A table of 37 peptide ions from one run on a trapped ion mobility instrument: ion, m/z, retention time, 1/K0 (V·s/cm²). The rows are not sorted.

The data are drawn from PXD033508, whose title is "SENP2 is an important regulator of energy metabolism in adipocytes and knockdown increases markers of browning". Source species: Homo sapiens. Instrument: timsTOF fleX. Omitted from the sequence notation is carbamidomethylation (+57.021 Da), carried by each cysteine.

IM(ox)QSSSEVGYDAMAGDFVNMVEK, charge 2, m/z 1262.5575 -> 1/K0 1.274, RT 66.2 min
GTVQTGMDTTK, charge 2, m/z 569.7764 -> 1/K0 0.856, RT 5.2 min
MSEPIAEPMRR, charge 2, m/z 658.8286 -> 1/K0 0.920, RT 11.2 min
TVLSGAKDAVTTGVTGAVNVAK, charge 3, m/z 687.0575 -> 1/K0 0.982, RT 38.1 min
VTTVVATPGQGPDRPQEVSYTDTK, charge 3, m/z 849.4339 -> 1/K0 0.949, RT 18.6 min
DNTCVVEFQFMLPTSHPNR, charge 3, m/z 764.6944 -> 1/K0 0.951, RT 57.6 min
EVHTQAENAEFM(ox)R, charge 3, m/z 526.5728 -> 1/K0 0.802, RT 6.4 min
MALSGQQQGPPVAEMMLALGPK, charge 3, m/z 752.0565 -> 1/K0 0.980, RT 75.3 min
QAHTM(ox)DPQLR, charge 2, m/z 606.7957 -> 1/K0 0.865, RT 4.7 min
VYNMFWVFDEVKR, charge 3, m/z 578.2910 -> 1/K0 0.834, RT 72.4 min
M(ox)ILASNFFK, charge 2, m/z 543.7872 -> 1/K0 0.860, RT 45.3 min
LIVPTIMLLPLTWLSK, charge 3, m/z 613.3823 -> 1/K0 0.928, RT 81.6 min
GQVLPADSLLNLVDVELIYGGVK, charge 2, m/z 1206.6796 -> 1/K0 1.302, RT 80.6 min
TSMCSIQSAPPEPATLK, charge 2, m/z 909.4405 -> 1/K0 1.072, RT 25.1 min
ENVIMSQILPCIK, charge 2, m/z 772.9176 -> 1/K0 1.004, RT 60.9 min
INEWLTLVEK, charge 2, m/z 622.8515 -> 1/K0 0.893, RT 56.3 min
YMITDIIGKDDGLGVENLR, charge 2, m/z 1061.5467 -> 1/K0 1.182, RT 59.0 min
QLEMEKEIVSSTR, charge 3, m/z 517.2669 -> 1/K0 0.800, RT 24.9 min
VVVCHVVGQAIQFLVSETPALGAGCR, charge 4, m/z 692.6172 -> 1/K0 0.918, RT 79.7 min
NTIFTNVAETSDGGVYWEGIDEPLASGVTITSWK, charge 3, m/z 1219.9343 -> 1/K0 1.114, RT 79.2 min
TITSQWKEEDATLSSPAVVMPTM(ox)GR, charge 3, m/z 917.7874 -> 1/K0 0.945, RT 41.8 min
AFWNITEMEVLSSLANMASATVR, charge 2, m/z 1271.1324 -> 1/K0 1.324, RT 81.1 min
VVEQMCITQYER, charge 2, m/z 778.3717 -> 1/K0 0.985, RT 29.1 min
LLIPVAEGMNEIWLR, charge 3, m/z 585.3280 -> 1/K0 0.843, RT 79.1 min
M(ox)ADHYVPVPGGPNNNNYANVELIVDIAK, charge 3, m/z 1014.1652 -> 1/K0 1.011, RT 61.3 min
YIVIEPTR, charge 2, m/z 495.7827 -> 1/K0 0.835, RT 21.7 min
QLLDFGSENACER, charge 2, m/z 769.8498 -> 1/K0 1.027, RT 34.4 min
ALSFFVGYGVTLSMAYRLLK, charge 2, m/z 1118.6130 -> 1/K0 1.381, RT 80.3 min
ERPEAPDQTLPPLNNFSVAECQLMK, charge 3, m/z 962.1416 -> 1/K0 0.970, RT 55.7 min
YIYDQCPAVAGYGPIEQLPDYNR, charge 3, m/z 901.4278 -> 1/K0 0.933, RT 52.3 min
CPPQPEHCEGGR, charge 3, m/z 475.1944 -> 1/K0 0.749, RT 4.3 min
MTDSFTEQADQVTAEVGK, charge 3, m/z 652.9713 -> 1/K0 0.882, RT 39.8 min
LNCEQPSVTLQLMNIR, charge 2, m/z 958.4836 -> 1/K0 1.119, RT 53.9 min
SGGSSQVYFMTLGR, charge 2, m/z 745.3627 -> 1/K0 0.974, RT 44.3 min
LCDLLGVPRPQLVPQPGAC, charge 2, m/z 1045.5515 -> 1/K0 1.166, RT 54.1 min
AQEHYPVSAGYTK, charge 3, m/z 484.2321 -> 1/K0 0.731, RT 7.1 min
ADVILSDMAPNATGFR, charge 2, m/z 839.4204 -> 1/K0 1.040, RT 47.1 min